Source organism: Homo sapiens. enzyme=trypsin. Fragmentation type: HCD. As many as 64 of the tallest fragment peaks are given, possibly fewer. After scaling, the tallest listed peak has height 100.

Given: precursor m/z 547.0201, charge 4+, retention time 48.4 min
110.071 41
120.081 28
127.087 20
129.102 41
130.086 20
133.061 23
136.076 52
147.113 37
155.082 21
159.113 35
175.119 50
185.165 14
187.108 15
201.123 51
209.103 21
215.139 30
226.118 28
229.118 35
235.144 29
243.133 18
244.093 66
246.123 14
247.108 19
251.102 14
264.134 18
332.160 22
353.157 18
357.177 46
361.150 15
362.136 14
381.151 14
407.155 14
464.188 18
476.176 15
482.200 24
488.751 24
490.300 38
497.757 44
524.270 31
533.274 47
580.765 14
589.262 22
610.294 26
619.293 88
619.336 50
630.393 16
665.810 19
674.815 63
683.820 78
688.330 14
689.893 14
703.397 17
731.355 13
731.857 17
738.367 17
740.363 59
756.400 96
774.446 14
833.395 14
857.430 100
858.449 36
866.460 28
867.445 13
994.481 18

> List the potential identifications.
LDQYSVLEGDAHTHETTLR, near certain

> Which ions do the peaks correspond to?
  110.071 immonium H
  136.076 immonium Y
  159.113 internal SV-CO
  175.119 y1
  187.108 internal SV
  201.123 a2
  209.103 internal AH
  215.139 internal TL
  229.118 b2
  243.133 internal LE
  244.093 internal DQ
  251.102 internal YS
  357.177 b3
  381.151 internal GDAH
  407.155 internal DQY
  488.751 y8-H2O^2
  490.300 y4
  497.757 y8^2
  524.270 y9-H2O^2
  533.274 y9^2
  589.262 b5-H2O
  610.294 y16^3
  619.293 y11^2
  619.336 y5
  674.815 y12-H2O^2
  683.820 y12^2
  688.330 b6-H2O
  731.355 y13-H2O^2
  731.857 y13-H2O^2 isotope
  740.363 y13^2
  756.400 y6

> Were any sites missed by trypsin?
No.

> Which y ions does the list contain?
y1, y4, y5, y6, y8, y9, y11, y12, y13 and y16.

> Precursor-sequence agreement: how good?
Theoretical m/z = 547.0185, thus error = +3.0 ppm.